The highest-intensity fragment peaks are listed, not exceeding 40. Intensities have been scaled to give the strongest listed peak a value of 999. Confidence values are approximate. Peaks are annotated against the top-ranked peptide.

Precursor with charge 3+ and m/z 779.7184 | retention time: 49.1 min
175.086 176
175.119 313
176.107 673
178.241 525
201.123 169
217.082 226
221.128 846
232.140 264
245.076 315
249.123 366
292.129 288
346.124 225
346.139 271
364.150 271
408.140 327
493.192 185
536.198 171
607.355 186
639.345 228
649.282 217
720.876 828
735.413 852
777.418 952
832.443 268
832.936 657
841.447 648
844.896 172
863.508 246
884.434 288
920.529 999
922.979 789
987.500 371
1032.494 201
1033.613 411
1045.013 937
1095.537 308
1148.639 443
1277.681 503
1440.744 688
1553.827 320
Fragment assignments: 175.119 is y1; 607.355 is y5; 735.413 is y7; 863.508 is y8; 920.529 is y9; 1033.613 is y10; 1148.639 is y11; 1277.681 is y12; 639.345 is y12²⁺; 1440.744 is y13; 720.876 is y13²⁺; 1553.827 is y14; 777.418 is y14²⁺; 841.447 is y15²⁺; 922.979 is y16²⁺; 987.500 is y17²⁺; 1045.013 is y18²⁺; 1095.537 is y19²⁺; 249.123 is b2; 364.150 is b3; 493.192 is b4; 832.443 is y15-H2O²⁺; 832.936 is y15-NH3²⁺; 346.139 is b3-H2O; 221.128 is a2; 217.082 is internal-TD; 245.076 is internal-DE; 292.129 is internal-YQ; 346.124 is internal-TDE; 408.140 is internal-DEY; 536.198 is internal-DEYQ
Suggested sequence: FTDEYQLYEDIGKGAFSVVR
Estimated confidence: 99%
Mass error: +0.4 ppm; Explained intensity: 84%; Bonds covered: 15 of 19; Neutral mass: 2336.133 Da; Order not fixed by the main ion series: G14-A15, F16-V19

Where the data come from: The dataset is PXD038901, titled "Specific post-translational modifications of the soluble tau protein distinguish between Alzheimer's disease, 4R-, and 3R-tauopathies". The biological material was derived from Homo sapiens. The sample: material: post mortem brain cortex. Digestion protease: trypsin. Peptides were fragmented with HCD and the spectra were recorded on Orbitrap Fusion Lumos.